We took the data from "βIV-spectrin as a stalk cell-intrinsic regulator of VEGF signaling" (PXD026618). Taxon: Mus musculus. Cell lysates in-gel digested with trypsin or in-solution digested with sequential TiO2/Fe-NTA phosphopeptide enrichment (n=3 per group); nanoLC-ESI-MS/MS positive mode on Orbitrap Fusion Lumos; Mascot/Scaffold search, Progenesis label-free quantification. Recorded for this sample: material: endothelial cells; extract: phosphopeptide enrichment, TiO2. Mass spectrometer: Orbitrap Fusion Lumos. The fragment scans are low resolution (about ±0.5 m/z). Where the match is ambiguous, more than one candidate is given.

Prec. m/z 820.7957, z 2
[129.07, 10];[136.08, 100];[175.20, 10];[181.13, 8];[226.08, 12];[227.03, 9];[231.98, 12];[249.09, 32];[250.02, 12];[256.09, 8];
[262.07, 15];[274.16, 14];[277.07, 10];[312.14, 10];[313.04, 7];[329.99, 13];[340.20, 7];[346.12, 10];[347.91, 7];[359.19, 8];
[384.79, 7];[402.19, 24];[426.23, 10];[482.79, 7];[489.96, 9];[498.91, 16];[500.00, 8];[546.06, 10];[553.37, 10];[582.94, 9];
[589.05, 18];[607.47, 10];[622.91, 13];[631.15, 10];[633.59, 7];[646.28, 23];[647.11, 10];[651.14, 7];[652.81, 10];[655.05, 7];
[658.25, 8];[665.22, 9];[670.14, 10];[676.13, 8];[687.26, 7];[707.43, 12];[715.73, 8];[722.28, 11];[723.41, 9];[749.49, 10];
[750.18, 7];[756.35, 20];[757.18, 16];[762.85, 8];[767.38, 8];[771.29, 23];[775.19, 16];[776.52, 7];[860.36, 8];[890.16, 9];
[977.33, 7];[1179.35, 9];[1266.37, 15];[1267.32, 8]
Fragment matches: 262.07 [y2+ +DK]; 687.26 [y5+ +S(+79.97)EE]; 277.07 [b2+ +IY]; 129.07 [y1-H2O+]; 589.05 [y5-H3PO4+]; 670.14 [y5-NH3+]; 646.28 [y6-H3PO4+]; 775.19 [y7-H3PO4+]; 890.16 [y8-H3PO4+]; 977.33 [y9-H3PO4+]; 1179.35 [y11-H3PO4+]; 1266.37 [y12-H3PO4+]; 633.59 [y12-H3PO4++]; 346.12 [b3-H2O+]; 750.18 [b7-H2O+]; 249.09 [a2+]; 136.08 [imm. Y]; 647.11 [y6-H3PO4+ M+1]; 1267.32 [y12-H3PO4+ M+1]
Peptide candidates: {"IYSSDSDEGS(+79.97)EEDK": "98%"}
Mods: phosphorylation on S10 | Elemental formula: C62H94N15O35P | Theoretical neutral mass: 1639.5774 Da | Mass error: -0.4 ppm | Intensity explained: 41% | Bond coverage: 3 of 13 | Protein: RNA polymerase-associated protein LEO1 (Leo1, Q5XJE5) | Precursor neutral mass: 1639.577 Da | Order taken from the database: I1-Y2, S3-G9, S10-E12, D13-K14